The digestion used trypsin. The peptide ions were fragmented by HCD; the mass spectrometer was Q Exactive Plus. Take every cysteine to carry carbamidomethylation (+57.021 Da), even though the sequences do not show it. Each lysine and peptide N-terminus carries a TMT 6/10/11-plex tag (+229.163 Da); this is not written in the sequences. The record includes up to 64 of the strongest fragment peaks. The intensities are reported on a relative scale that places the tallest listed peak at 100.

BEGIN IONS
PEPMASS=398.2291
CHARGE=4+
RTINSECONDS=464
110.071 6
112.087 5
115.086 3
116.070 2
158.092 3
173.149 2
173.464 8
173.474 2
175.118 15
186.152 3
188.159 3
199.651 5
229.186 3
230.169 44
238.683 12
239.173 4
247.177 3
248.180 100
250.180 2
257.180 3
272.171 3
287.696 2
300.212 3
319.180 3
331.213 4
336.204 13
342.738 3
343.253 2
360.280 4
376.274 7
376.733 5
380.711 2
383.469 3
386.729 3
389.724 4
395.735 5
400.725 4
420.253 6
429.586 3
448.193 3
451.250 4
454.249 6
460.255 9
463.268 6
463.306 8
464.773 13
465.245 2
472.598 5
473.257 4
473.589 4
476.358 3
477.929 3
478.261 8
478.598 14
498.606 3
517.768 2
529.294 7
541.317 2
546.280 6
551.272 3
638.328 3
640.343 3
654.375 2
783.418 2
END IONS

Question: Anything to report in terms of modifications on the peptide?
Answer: No modification to report.

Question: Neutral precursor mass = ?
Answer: 1588.887 Da. Working: subtract the proton mass 1.00728 from the m/z, then multiply by 4.

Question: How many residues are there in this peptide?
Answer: A total of 9 residues.

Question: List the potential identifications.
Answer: LRGDEEKER (99%)

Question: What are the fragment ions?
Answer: 230.169 is cleaved tag | 175.118 is y1 | 336.204 is b4 2+ | 460.255 is y5 2+ | 546.280 is y7 2+ | 395.735 is y4 2+ | 472.598 is b8 3+ | 112.087 is imm(R-NH3) | 331.213 is y3 2+ | 451.250 is y5-H2O 2+ | 400.725 is b5 2+ | 429.586 is b7 3+ | 386.729 is y4-H2O 2+ | 158.092 is y1-NH3 | 654.375 is b4-NH3 | 343.253 is b1 | 783.418 is b5-NH3 | 250.180 is b2 2+ | 465.245 is b6 2+ | 517.768 is y6 2+

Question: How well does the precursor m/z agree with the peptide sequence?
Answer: Calculated m/z 398.2307 implies an error of -4.1 ppm.

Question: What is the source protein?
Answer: UBR-type domain-containing protein (CTHT_0063210, G0SEC0, Chaetomium thermophilum), residues 440 to 448.

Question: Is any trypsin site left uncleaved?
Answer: The peptide has 2, after R2 and K7.

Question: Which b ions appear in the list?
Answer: b1, b2, b4, b5, b6, b7 and b8.